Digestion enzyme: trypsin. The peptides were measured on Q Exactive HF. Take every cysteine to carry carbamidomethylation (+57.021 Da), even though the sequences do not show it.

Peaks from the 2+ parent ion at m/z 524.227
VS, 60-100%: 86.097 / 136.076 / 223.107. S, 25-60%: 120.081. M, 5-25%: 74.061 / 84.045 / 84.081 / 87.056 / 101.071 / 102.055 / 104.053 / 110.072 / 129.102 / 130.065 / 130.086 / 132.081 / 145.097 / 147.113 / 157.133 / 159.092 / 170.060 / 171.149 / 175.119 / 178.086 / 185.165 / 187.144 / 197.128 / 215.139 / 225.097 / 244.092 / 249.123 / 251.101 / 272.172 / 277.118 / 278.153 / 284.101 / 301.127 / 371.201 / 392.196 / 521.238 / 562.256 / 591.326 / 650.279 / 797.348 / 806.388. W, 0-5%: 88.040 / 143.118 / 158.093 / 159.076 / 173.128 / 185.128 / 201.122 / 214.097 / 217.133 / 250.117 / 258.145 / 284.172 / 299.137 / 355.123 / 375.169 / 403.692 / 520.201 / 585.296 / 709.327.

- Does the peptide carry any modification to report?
  No, none.

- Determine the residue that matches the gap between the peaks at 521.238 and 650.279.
  The gap is 129.041, which matches glutamate (E), residue mass 129.043.

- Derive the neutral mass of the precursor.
  1046.439 Da, the result of (m/z minus 1.00728) times 2.

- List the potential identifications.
  SYFEENMK
Match probability: 0.99

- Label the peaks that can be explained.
  223.107  a_2
136.076  Imm-Y
120.081  Imm-F
87.056  Imm-N
129.102  y_1-H2O
147.113  y_1
84.081  Imm-K-NH3
797.348  y_6
130.086  y_1-NH3
84.045  Imm-E-H2O
650.279  y_5
278.153  y_2
102.055  Imm-E
251.101  b_2
392.196  y_3
521.238  y_4
104.053  Imm-M
520.201  internal FEEN
375.169  y_3-NH3

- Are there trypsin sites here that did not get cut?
  Missed sites: 0.

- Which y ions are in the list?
  y1, y2, y3, y4, y5 and y6.

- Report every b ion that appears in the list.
  b2.